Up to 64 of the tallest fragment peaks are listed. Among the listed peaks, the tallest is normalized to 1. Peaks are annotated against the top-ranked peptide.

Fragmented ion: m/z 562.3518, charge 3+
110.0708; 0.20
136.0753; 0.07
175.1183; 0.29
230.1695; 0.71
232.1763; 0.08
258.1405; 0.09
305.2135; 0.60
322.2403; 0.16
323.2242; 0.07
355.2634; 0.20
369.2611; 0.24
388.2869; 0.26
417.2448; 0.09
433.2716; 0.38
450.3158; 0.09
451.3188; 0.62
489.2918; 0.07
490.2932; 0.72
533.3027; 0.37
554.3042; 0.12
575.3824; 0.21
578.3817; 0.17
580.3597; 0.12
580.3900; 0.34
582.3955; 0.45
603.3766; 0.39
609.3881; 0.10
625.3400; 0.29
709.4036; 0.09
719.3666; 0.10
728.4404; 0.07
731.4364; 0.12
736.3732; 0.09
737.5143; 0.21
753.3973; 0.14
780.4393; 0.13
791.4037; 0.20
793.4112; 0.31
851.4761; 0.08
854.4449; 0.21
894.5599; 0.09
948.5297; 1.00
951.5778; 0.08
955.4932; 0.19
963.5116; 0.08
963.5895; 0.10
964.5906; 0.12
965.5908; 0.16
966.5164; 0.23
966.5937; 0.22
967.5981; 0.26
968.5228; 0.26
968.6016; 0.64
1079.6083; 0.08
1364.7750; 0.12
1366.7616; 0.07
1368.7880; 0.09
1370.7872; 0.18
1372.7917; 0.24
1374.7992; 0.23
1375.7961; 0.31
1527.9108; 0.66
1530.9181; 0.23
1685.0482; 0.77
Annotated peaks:
ion	m/z
y1	451.3188
y2	580.3597
y3	709.4036
y4	780.4393
y5	851.4761
y6	948.5297
b1	737.5143
b1(2+)	369.2611
tag ion	305.2135
Top candidate: (+304.21)-K(+304.21)PAAEEK(+304.21) (99%)
Calculated monoisotopic mass: 1684.0341 Da
Precursor error: -0.3 ppm
Protein: MOB kinase activator 2 (Mob2, Q8VI63)
Location: 16-22
Order taken from the database: none

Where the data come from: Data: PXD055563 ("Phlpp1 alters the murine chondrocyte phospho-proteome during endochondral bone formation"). Sampled organism(s): Mus musculus. The sample: material: chondrocytes; extract: total protein (unenriched); fraction: 09. Cleavage enzyme: trypsin. Mass spectrometer: Orbitrap Fusion Lumos.